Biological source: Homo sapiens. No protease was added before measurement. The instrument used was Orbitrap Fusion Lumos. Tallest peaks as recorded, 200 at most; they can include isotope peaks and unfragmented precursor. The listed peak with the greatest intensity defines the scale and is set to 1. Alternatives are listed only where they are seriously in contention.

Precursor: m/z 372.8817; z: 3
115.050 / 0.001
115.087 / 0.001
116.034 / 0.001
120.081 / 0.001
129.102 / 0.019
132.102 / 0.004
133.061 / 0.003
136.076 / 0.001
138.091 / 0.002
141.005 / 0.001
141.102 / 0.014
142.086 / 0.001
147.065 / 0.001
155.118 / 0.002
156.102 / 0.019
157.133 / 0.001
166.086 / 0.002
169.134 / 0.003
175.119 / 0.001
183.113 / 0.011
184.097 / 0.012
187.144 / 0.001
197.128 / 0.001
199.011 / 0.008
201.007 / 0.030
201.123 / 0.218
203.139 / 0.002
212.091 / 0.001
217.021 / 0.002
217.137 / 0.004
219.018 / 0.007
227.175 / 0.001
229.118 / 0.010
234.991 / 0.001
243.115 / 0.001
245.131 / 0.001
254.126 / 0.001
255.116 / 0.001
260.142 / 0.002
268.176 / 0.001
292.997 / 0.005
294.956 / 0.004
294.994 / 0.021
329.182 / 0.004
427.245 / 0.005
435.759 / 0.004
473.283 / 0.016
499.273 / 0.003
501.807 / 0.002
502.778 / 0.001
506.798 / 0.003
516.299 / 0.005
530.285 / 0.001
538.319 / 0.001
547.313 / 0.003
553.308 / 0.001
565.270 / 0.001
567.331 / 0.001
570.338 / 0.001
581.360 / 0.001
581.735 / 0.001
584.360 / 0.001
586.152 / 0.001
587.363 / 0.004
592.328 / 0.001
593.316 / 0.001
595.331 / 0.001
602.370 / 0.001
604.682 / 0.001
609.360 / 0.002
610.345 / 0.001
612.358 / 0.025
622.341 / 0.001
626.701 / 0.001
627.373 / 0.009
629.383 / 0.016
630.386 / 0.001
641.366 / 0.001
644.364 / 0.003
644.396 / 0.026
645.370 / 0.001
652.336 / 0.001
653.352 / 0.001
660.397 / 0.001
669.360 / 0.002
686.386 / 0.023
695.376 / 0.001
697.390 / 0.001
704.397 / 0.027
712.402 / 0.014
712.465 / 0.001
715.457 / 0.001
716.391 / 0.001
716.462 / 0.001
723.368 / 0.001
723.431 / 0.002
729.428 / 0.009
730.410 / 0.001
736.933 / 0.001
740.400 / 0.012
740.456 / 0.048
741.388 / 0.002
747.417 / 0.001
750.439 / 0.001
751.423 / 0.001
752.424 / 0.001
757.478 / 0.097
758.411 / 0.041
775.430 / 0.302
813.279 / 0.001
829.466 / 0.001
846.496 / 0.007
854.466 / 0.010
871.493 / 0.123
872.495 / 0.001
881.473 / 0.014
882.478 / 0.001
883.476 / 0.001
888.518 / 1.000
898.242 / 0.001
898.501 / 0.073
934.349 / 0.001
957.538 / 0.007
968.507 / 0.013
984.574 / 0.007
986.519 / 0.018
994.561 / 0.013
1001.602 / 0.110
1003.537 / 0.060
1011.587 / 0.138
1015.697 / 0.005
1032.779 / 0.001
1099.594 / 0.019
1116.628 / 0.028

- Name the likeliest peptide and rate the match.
  DIMKRNRAI [0.99]

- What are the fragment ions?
  - 888.52: y7+
- 201.12: a2+
- 871.49: y7-NH3+
- 1001.60: y8+
- 757.48: y6+
- 740.46: y6-NH3+
- 1116.63: precursor+
- 612.36: y5-NH3+
- 629.38: y5+
- 473.28: y4+
- 968.51: b8-NH3+
- 229.12: b2+
- 984.57: y8-NH3+
- 132.10: y1+
- 217.14: internal IM-CO
- 260.14: internal MK
- 203.14: y2+
- 530.29: internal MKRN
- 245.13: internal IM
- 872.50: y7-NH3+ isotope
- 630.39: y5+ isotope

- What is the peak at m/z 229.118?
  That's b2+ at m/z 229.118, in other words the first 2 residues (DI), charge 1+.

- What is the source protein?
  Cleavage and polyadenylation specificity factor subunit 7 (CPSF7, Q8N684), residues 339 to 347.